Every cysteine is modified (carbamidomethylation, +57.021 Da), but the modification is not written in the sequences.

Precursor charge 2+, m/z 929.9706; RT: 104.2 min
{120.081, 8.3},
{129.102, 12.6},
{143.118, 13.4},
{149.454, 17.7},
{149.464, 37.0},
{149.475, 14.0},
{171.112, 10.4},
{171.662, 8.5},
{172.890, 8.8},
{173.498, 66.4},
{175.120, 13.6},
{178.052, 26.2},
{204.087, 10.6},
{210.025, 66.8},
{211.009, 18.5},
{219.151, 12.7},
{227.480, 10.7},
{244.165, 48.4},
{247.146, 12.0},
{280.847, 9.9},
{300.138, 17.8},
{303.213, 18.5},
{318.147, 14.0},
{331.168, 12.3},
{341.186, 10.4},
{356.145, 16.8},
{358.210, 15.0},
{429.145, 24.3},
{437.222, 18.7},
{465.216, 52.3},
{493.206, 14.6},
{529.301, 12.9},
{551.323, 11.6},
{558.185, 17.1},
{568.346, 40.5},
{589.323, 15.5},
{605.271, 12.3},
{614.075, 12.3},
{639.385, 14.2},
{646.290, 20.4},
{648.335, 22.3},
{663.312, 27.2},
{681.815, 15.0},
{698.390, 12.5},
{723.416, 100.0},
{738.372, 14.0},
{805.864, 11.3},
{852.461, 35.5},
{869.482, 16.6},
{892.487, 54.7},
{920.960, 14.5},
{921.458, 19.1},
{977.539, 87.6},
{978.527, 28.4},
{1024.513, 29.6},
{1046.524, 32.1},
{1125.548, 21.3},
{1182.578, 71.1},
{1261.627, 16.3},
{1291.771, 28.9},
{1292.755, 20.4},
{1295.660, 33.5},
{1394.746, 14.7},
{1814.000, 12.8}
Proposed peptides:
1) VSMFVLGTGDEPPPEKR: 99%
Modified residues: none; Formula: C82H131N21O26S; Calculated monoisotopic mass: 1857.9295 Da; Precursor mass error: -1.5 ppm; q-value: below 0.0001; Protein match: Myoferlin (Myof, Q69ZN7); Position in protein: 318-334; Observed mass: 1857.927 Da; Stretches of unproven order: V1-M3, G9-D10, P12-E15
Annotated peaks:
{120.081, 8.3} "imm F",
{129.102, 12.6} "?",
{143.118, 13.4} "?",
{149.454, 17.7} "?",
{149.464, 37.0} "?",
{149.475, 14.0} "?",
{171.112, 10.4} "?",
{171.662, 8.5} "?",
{172.890, 8.8} "?",
{173.498, 66.4} "?",
{175.120, 13.6} "y1",
{178.052, 26.2} "?",
{204.087, 10.6} "?",
{210.025, 66.8} "?",
{211.009, 18.5} "?",
{219.151, 12.7} "?",
{227.480, 10.7} "?",
{244.165, 48.4} "?",
{247.146, 12.0} "?",
{280.847, 9.9} "?",
{300.138, 17.8} "b3-H2O",
{303.213, 18.5} "y2",
{318.147, 14.0} "b3",
{331.168, 12.3} "?",
{341.186, 10.4} "?",
{356.145, 16.8} "?",
{358.210, 15.0} "?",
{429.145, 24.3} "?",
{437.222, 18.7} "a4",
{465.216, 52.3} "b4",
{493.206, 14.6} "?",
{529.301, 12.9} "?",
{551.323, 11.6} "?",
{558.185, 17.1} "?",
{568.346, 40.5} "?",
{589.323, 15.5} "?",
{605.271, 12.3} "?",
{614.075, 12.3} "?",
{639.385, 14.2} "?",
{646.290, 20.4} "?",
{648.335, 22.3} "y12²⁺",
{663.312, 27.2} "?",
{681.815, 15.0} "?",
{698.390, 12.5} "?",
{723.416, 100.0} "y6",
{738.372, 14.0} "?",
{805.864, 11.3} "?",
{852.461, 35.5} "y7",
{869.482, 16.6} "?",
{892.487, 54.7} "?",
{920.960, 14.5} "precursor-H2O²⁺",
{921.458, 19.1} "precursor-NH3²⁺",
{977.539, 87.6} "?",
{978.527, 28.4} "?",
{1024.513, 29.6} "y9",
{1046.524, 32.1} "?",
{1125.548, 21.3} "y10",
{1182.578, 71.1} "y11",
{1261.627, 16.3} "?",
{1291.771, 28.9} "?",
{1292.755, 20.4} "?",
{1295.660, 33.5} "y12",
{1394.746, 14.7} "y13",
{1814.000, 12.8} "?"

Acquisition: The sample derives from Mus musculus. enzyme=trypsin. Peptides were fragmented with HCD and the spectra were recorded on Orbitrap Fusion Lumos.